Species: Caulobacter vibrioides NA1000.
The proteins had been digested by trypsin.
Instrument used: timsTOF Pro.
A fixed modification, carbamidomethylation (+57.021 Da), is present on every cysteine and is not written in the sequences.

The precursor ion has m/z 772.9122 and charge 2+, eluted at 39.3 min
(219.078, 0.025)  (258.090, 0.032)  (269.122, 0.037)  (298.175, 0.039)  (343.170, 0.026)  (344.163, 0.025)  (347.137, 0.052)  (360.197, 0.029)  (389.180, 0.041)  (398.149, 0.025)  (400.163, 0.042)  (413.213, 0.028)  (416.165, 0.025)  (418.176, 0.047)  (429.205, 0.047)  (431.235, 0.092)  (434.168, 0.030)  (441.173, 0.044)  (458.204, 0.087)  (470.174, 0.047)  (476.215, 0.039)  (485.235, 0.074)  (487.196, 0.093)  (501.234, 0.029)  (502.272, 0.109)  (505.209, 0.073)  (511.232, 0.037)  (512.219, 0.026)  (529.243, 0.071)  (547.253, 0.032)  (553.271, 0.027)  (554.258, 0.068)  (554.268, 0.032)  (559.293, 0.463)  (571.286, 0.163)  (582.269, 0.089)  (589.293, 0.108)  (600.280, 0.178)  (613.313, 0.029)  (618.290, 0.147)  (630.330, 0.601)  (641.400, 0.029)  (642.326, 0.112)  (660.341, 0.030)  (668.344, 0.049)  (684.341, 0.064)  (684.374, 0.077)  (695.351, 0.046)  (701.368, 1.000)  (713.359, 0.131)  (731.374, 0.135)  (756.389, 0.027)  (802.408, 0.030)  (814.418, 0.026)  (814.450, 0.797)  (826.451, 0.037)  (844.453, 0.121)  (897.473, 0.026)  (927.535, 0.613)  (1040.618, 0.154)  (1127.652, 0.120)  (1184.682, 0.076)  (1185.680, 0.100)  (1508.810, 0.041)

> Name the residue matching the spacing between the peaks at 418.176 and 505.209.
The gap equals 87.033 and corresponds to serine (S), which has a residue mass of 87.032.

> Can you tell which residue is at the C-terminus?
Arginine, written R.

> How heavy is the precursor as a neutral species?
A neutral mass of 1543.810 Da follows from (m/z − 1.00728) × 2.

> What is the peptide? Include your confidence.
AASMGSLLLAAGAAGQR
Confidence in the match: 99%

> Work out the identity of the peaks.
360.20 [y(3)]; 431.24 [y(4)]; 502.27 [y(5)]; 559.29 [y(6)]; 630.33 [y(7)]; 701.37 [y(8)]; 814.45 [y(9)]; 927.54 [y(10)]; 1040.62 [y(11)]; 1127.65 [y(12)]; 1184.68 [y(13)]; 418.18 [b(5)]; 505.21 [b(6)]; 618.29 [b(7)]; 731.37 [b(8)]; 844.45 [b(9)]; 343.17 [y(3)-NH3]; 684.34 [y(8)-NH3]; 400.16 [b(5)-H2O]; 487.20 [b(6)-H2O]; 600.28 [b(7)-H2O]; 713.36 [b(8)-H2O]; 826.45 [b(9)-H2O]; 219.08 [internal SM]; 347.14 [internal ASMG]; 1185.68 [y(13)+i]